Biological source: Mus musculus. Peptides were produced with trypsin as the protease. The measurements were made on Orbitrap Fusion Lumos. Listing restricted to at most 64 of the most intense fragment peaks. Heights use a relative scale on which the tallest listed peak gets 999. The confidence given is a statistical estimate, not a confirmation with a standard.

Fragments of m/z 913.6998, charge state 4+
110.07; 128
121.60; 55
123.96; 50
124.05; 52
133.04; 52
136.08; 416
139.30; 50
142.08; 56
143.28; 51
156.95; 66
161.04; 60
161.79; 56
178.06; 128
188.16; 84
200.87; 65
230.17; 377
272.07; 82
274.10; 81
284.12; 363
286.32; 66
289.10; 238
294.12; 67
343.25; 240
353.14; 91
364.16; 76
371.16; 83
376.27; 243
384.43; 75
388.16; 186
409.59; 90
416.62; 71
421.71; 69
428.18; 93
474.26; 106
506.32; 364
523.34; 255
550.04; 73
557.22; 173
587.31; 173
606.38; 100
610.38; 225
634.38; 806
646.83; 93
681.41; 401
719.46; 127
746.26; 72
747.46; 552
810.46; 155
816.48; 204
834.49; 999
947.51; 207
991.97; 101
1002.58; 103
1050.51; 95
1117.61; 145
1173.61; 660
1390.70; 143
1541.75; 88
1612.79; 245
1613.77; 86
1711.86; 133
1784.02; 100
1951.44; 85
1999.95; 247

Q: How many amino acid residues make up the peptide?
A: 29 residues in total.

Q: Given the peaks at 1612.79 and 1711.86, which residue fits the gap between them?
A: Observed difference: 99.07. Matching residue: valine (V). Residue mass: 99.07.

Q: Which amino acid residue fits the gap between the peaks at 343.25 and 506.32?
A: They sit 163.07 apart, and that matches tyrosine (Y) (residue mass 163.06).

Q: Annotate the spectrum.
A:
376.27 y1 +K[TMT6plex]
523.34 y2 +F
610.38 y3 +S
681.41 y4 +A
810.46 y5 +E
947.51 y6 +H
474.26 y6++
1173.61 y8 +PE
587.31 y8++
1541.75 y12
1612.79 y13 +A
1711.86 y14 +V
1999.95 y16 +C[Carbamidomethyl]Q
343.25 b1 +[TMT6plex]-L
506.32 b2 +Y
634.38 b3 +Q
747.46 b4 +L
834.49 b5 +S
1002.58 b7 +PA
1117.61 b8 +D
1390.70 b11 +SGE
646.83 y9-H2O++
991.97 y16-NH3++
816.48 b5-H2O
606.38 a3
719.46 a4
274.10 internal ADS
284.12 internal PAD
289.10 internal C[Carbamidomethyl]Q
364.16 internal HPE
371.16 internal SPAD
388.16 internal VC[Carbamidomethyl]Q
428.18 internal PADSG
557.22 internal PADSGE
110.07 imm. H
133.04 imm. C(cam)
136.08 imm. Y
230.17 cleaved tag

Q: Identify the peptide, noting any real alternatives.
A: [TMT6plex]-LYQLSPADSGEYVC[Carbamidomethyl]QVAGSSHPEHEASFK[TMT6plex] - 99%

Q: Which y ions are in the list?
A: y1, y2, y3, y4, y5, y6, y8, y12, y13, y14 and y16.

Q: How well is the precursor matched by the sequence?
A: Calculation gives m/z 913.7002, hence an error of -0.4 ppm.

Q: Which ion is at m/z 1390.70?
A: The ion b11 accounts for m/z 1390.70: the first 11 residues (LYQLSPADSGE), charge 1+.

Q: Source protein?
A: Basement membrane-specific heparan sulfate proteoglycan core protein (Hspg2, Q05793), residues 2300 to 2328.